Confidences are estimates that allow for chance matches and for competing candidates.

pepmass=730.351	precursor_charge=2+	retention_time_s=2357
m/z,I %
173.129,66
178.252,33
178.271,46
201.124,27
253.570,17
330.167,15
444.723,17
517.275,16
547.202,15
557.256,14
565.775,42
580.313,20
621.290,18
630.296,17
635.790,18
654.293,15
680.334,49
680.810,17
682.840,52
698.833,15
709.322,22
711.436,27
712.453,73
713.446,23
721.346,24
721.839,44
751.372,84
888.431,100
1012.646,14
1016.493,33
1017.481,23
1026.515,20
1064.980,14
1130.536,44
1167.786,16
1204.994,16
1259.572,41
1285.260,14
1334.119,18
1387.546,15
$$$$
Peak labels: 888.431 [y7], 751.372 [y6], 173.129 [a2], 680.334 [y5], 1130.536 [y10], 721.839 [precursor-NH3(2+)], 565.775 [y10(2+)], 1259.572 [y11], 1016.493 [y9], 201.124 [b2], 721.346 [precursor-H2O(2+)], 709.322 [b7], 621.290 [y11-H2O(2+)], 630.296 [y11(2+)], 444.723 [y7(2+)], 517.275 [y4], 330.167 [b3], 557.256 [y10-NH3(2+)]
Potential peptides:
#1 SLENGAHAYNREV: very high
Formula: C61H94N20O22
Monoisotopic mass: 1458.6852 Da
Matched intensity: 56%
Species: Homo sapiens
Stretches of unproven order: S1-L2, G5-A6, N10-V13

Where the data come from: The biological source of the sample is Homo sapiens. Proteolytic digestion was not part of the sample preparation. Fragmentation type: HCD.